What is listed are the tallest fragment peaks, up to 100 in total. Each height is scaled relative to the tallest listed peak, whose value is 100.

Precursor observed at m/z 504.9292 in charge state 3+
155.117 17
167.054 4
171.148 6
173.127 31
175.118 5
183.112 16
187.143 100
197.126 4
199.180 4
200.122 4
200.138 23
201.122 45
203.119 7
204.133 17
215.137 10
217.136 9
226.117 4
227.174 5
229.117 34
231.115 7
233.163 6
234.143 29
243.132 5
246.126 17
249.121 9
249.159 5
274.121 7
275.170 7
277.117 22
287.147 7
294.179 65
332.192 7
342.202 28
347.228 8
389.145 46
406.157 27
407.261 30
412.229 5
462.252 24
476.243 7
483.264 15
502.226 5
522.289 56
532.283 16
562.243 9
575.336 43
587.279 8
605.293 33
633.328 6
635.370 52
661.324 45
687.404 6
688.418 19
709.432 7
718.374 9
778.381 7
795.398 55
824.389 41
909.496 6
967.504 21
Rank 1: AKFEELC[Carbamidomethyl]LDLFK
Chance of being right: 0.99
Mods: carbamidomethylation on C7
Formula: C70H109N15O20S
Calculated monoisotopic mass: 1511.7694 Da
Explained intensity: 41%
Backbone bonds with an ion: 8 of 11
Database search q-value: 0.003
Residues whose order the peaks leave open: A1-K2, F3-E4, F11-K12
Ions assigned: y2 = 294.18, y3 = 407.26, y3++ = 204.13, y4 = 522.29, y5 = 635.37, y6 = 795.40, b2 = 200.14, b4 = 476.24, b5 = 605.29, b6 = 718.37, y6-NH3 = 778.38, b2-NH3 = 183.11, b5-H2O = 587.28, int LDL = 342.20, int C[Carbamidomethyl]LD = 389.15, int FEE = 406.16, int LC[Carbamidomethyl]LD = 502.23

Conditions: The peptides come from proteins digested with trypsin. Analysis was carried out on Q Exactive.